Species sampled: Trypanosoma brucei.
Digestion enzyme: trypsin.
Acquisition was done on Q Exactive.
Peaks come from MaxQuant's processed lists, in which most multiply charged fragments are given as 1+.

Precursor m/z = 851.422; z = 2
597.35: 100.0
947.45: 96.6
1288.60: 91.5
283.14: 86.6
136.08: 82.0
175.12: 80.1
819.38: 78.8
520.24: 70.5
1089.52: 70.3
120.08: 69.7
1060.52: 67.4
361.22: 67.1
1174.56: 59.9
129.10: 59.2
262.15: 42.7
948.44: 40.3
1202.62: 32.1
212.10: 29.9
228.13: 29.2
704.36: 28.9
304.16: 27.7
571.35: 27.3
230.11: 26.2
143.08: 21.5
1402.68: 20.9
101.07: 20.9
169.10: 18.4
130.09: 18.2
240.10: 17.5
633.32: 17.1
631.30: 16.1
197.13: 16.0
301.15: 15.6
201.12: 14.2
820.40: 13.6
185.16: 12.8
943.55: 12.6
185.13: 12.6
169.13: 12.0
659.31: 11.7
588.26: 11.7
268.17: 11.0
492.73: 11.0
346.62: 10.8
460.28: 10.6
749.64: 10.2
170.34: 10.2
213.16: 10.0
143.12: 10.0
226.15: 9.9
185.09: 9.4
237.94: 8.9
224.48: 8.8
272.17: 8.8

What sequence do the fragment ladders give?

Since the precursor at m/z 851.422 has charge 2+, its neutral mass is 1700.829 Da.

y series, read from the C-terminus, beginning at water plus a proton (19.018):
y1 175.12: +156.10 = R
y2 304.16: +129.04 = E
y4 520.24: +216.08 = possibly D + T, or E + S (order not shown)
y5 633.32: +113.08 = L/I
y6 704.36: +71.04 = A
y7 819.38: +115.02 = D
y8 947.45: +128.07 = Q
y9 1060.52: +113.07 = L/I
y10 1174.56: +114.04 = N
y11 1288.60: +114.04 = N
Last y ion to whole peptide (MH+): 413.24 = a stretch of undetermined residues

Starting from a proton (1.007), the b series reads from the N-terminus:
b2 143.08: +142.07 = tentatively A + A
b3 230.11: +87.03 = S
b4 301.15: +71.04 = A

Given the precursor mass, the b ion at 301.15 and the y ion at 1288.60 break bonds that are 113.09 apart: L/I

Together the steps give [142.07 Da]SALNNLQDAL[216.08 Da]ER, with each open stretch written as its mass. Mass does not tell L from I, so L stands for either.

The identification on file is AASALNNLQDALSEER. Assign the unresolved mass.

Gap 142.07 -> AA (142.074)
Gap 216.08 -> SE (216.075)
Calculated mass 1700.833 Da; observed 1700.829 Da.

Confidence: confident
Identified fragments:
* 101.07 = immonium Q
* 143.08 = b2
* 175.12 = y1
* 185.13 = int AL
* 201.12 = int LS
* 212.10 = b3-H2O
* 228.13 = int LN
* 230.11 = b3
* 283.14 = b4-H2O
* 301.15 = b4
* 304.16 = y2
* 520.24 = y4
* 633.32 = y5
* 704.36 = y6
* 819.38 = y7
* 947.45 = y8
* 1060.52 = y9
* 1174.56 = y10
* 1288.60 = y11